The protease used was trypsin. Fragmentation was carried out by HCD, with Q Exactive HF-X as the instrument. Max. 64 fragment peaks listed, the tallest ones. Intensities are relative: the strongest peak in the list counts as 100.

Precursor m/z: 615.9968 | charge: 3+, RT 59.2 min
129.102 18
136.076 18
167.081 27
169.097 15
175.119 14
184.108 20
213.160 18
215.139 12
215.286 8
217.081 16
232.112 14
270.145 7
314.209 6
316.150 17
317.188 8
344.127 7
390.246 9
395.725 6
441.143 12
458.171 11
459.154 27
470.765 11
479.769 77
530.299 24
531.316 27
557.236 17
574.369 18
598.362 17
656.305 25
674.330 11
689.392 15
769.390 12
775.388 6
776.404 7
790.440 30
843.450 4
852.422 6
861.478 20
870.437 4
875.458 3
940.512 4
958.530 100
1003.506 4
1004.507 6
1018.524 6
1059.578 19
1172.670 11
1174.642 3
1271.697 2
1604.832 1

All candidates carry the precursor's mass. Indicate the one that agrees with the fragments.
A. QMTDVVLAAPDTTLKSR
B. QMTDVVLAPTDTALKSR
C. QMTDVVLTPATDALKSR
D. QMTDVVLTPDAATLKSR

C - QMTDVVLTPATDALKSR. Tally of matched b and y ions: 6 for A, 9 for B, 12 for C and 9 for D.

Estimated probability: 99%
Assignments: 169.097 is int PA | 175.119 is y1 | 213.160 is int VL | 215.139 is int LT | 217.081 is int TD | 232.112 is a2 | 270.145 is int TPA | 314.209 is int VLT | 316.150 is int TDV | 344.127 is b3-17 | 390.246 is y3 | 395.725 is y7(2+) | 458.171 is b4-18 | 459.154 is b4-17 | 470.765 is y9-18(2+) | 479.769 is y9(2+) | 530.299 is y10(2+) | 557.236 is b5-18 | 574.369 is y5 | 656.305 is b6-18 | 689.392 is y6 | 769.390 is b7-18 | 790.440 is y7 | 861.478 is y8 | 870.437 is b8-18 | 940.512 is y9-18 | 958.530 is y9 | 1059.578 is y10 | 1172.670 is y11